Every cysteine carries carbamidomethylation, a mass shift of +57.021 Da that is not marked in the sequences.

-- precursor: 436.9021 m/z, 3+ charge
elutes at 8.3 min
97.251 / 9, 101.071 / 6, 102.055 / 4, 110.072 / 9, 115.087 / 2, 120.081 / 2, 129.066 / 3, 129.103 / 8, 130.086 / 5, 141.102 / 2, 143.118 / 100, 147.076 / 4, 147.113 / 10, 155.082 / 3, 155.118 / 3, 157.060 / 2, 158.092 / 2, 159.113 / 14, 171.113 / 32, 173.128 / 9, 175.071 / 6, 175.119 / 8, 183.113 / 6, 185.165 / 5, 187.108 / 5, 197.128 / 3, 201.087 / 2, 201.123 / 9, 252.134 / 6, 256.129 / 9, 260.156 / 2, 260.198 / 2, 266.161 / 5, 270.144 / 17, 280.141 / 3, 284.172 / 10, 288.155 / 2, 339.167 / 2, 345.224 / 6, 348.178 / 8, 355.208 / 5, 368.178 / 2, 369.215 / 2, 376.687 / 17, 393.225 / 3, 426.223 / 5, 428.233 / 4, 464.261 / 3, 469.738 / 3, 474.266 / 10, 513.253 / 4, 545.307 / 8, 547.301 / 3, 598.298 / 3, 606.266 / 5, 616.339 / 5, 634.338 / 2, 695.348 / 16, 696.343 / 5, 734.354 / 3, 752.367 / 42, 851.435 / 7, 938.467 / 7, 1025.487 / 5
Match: AVLSSVGPNEAHK
Chance of being right: 99%
Modifications: none
Calculated monoisotopic mass: 1307.6834 Da
Share of listed intensity explained: 75%
Backbone bonds with an ion: 10 of 12
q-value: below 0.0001
From protein: Vitellogenin B (A0A4Y5R7W2)
Residues: 768-780
Assigned peaks: E immonium at 102.06 | H immonium at 110.07 | y1-H2O at 129.10 | y1-NH3 at 130.09 | a2 at 143.12 | SS-CO internal at 147.08 | y1 at 147.11 | GP internal at 155.08 | SS-H2O internal at 157.06 | SV-CO internal at 159.11 | b2 at 171.11 | LS-CO internal at 173.13 | SS internal at 175.07 | LS-H2O internal at 183.11 | SV internal at 187.11 | EA internal at 201.09 | LS internal at 201.12 | y2-H2O at 266.16 | LSS-H2O internal at 270.14 | y2 at 284.17 | LSS internal at 288.16 | y6^2+ at 348.18 | y3 at 355.21 | y7-NH3^2+ at 368.18 | y7^2+ at 376.69 | y8^2+ at 426.22 | y9^2+ at 469.74 | y10^2+ at 513.25 | y5 at 598.30 | y6 at 695.35 | y7-H2O at 734.35 | y7 at 752.37 | y8 at 851.44 | y9 at 938.47

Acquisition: Six edible insect species were profiled by nanoflow LC-MS/MS to build homology-based protein databases and detect allergens. The design compares species rather than treatments. Sample details: material: dried whole insect powder. Protease: trypsin. For these measurements the instrument was Q Exactive HF.